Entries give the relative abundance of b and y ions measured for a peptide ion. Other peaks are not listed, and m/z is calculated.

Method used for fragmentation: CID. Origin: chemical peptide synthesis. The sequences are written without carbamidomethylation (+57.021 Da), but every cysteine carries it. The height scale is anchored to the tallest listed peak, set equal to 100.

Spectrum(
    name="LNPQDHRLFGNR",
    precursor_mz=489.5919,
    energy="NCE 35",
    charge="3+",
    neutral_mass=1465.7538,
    mz_values=[145.08, 175.12, 228.13, 289.16, 325.19, 346.18, 353.17, 381.72, 431.22, 450.25, 453.25, 493.25, 507.77, 561.30, 568.27, 571.79, 606.34, 620.32, 646.83, 677.34, 705.33, 762.44, 899.50],
    intensity_values=[1, 1, 13, 1, 1, 1, 1, 1, 2, 31, 1, 1, 3, 2, 2, 3, 1, 100, 1, 4, 1, 1, 1],
    label=["y2²⁺", "y1", "b2", "y2", "b3", "y3", "b6²⁺", "y6²⁺", "b7²⁺", "y7²⁺", "b4", "y4", "y8²⁺", "b9²⁺", "b5", "y9²⁺", "y5", "y10²⁺", "b11²⁺", "y11²⁺", "b6", "y6", "y7"]
)

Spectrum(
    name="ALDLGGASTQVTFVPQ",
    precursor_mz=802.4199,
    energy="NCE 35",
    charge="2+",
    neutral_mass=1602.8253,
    mz_values=[244.13, 300.16, 343.20, 413.24, 470.26, 490.27, 527.28, 591.31, 598.32, 685.35, 690.38, 786.40, 818.44, 914.46, 919.49, 1006.52, 1013.53, 1077.56, 1114.57, 1134.58, 1191.60, 1261.64, 1304.68, 1360.71, 1419.71, 1457.76],
    intensity_values=[30, 1, 11, 1, 1, 2, 2, 4, 6, 6, 4, 6, 2, 2, 2, 5, 6, 1, 4, 1, 2, 25, 1, 100, 1, 5],
    label=["y2", "b3", "y3", "b4", "b5", "y4", "b6", "y5", "b7", "b8", "y6", "b9", "y7", "b10", "y8", "y9", "b11", "y10", "b12", "y11", "y12", "b13", "y13", "b14", "y14", "b15"]
)

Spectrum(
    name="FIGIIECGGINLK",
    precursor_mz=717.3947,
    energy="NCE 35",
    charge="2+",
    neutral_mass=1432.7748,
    mz_values=[260.20, 261.16, 301.19, 318.18, 374.24, 381.20, 431.27, 445.72, 487.32, 502.27, 544.35, 544.35, 558.81, 587.32, 601.37, 643.86, 673.39, 761.40, 833.42, 890.44, 890.44, 947.47, 1003.52, 1060.55, 1116.61, 1173.63, 1174.59, 1286.71, 1287.68],
    intensity_values=[3, 11, 2, 15, 13, 1, 21, 1, 5, 4, 19, 19, 1, 11, 16, 5, 12, 28, 6, 68, 68, 5, 100, 13, 5, 46, 20, 2, 8],
    label=["y2", "b2", "y6²⁺", "b3", "y3", "y7²⁺", "b4", "y8²⁺", "y4", "y9²⁺", "y5", "b5", "y10²⁺", "y11²⁺", "y6", "y12²⁺", "b6", "y7", "b7", "y8", "b8", "b9", "y9", "b10", "y10", "y11", "b11", "y12", "b12"]
)

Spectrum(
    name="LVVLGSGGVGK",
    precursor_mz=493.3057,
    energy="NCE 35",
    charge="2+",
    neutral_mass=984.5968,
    mz_values=[147.11, 204.13, 209.13, 213.16, 281.15, 303.20, 312.23, 337.70, 360.22, 387.23, 417.25, 425.31, 436.76, 482.33, 504.28, 561.30, 569.37, 626.39, 674.38, 683.41, 773.45, 782.48, 839.50, 872.52],
    intensity_values=[1, 3, 1, 34, 1, 1, 31, 1, 2, 18, 5, 32, 1, 6, 9, 82, 3, 1, 43, 1, 100, 7, 2, 1],
    label=["y1", "y2", "y5²⁺", "b2", "y7²⁺", "y3", "b3", "y8²⁺", "y4", "y9²⁺", "y5", "b4", "y10²⁺", "b5", "y6", "y7", "b6", "b7", "y8", "b8", "y9", "b9", "b10", "y10"]
)

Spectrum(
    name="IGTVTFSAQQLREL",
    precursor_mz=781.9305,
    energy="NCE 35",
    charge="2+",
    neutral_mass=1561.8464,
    mz_values=[261.14, 272.16, 371.23, 417.25, 472.28, 530.33, 546.30, 596.82, 619.34, 646.35, 651.86, 658.39, 696.88, 706.38, 716.38, 725.39, 786.45, 857.48, 905.47, 944.52, 1033.53, 1091.58, 1146.62, 1192.63, 1291.70, 1302.72, 1392.75, 1431.76, 1449.77],
    intensity_values=[3, 4, 6, 73, 6, 53, 1, 5, 10, 7, 82, 45, 4, 4, 97, 8, 17, 43, 13, 100, 24, 72, 38, 78, 5, 23, 1, 1, 1],
    label=["y2", "b3", "b4", "y3", "b5", "y4", "y9²⁺", "y10²⁺", "b6", "y11²⁺", "b12²⁺", "y5", "y12²⁺", "b7", "b13²⁺", "y13²⁺", "y6", "y7", "b9", "y8", "b10", "y9", "b11", "y10", "y11", "b12", "y12", "b13", "y13"]
)